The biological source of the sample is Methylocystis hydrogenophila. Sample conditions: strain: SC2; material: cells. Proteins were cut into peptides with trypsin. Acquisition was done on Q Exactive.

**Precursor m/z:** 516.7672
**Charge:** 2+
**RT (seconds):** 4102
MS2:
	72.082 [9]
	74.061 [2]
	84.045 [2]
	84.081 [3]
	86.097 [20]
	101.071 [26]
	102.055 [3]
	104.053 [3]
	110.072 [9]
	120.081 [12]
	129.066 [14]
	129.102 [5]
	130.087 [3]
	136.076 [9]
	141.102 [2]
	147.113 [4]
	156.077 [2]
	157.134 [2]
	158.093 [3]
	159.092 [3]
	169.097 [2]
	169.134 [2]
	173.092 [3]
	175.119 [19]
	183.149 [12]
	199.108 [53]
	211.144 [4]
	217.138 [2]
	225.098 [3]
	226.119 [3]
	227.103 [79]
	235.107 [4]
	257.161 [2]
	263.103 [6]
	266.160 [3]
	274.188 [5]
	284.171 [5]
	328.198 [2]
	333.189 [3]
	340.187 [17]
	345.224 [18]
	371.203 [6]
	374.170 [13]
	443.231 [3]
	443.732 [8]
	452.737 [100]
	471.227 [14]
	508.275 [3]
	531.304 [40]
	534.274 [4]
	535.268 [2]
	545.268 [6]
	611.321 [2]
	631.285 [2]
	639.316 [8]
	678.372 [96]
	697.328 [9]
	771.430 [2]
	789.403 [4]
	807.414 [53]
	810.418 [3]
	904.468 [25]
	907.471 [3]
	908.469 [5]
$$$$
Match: GAPEFWAVR (prob. 99%)
PTMs: none
Share of listed intensity explained: 75%
Protein: Large ribosomal subunit protein uL16 (rplP, A0A3G8M7B5)
Residues: 88-96
Measured neutral mass: 1031.520 Da
Residues the ladder does not order: G1-A2
Fragment annotation: 175.119 [y1 +R], 274.188 [y2 +V], 345.224 [y3 +A], 531.304 [y4 +W], 678.372 [y5 +F], 807.414 [y6 +E], 904.468 [y7 +P], 452.737 [y7 2+], 129.066 [b2 +GA], 226.119 [b3 +P], 158.093 [y1-NH3], 257.161 [y2-NH3], 328.198 [y3-NH3], 789.403 [y6-H2O], 443.732 [y7-H2O 2+], 101.071 [a2], 141.102 [internal-AP-CO], 169.097 [internal-AP], 199.108 [internal-PE-CO], 227.103 [internal-PE], 374.170 [internal-PEF], 631.285 [internal-PEFWA], 72.082 [immonium V], 84.045 [immonium E-H2O], 102.055 [immonium E], 120.081 [immonium F], 159.092 [immonium W]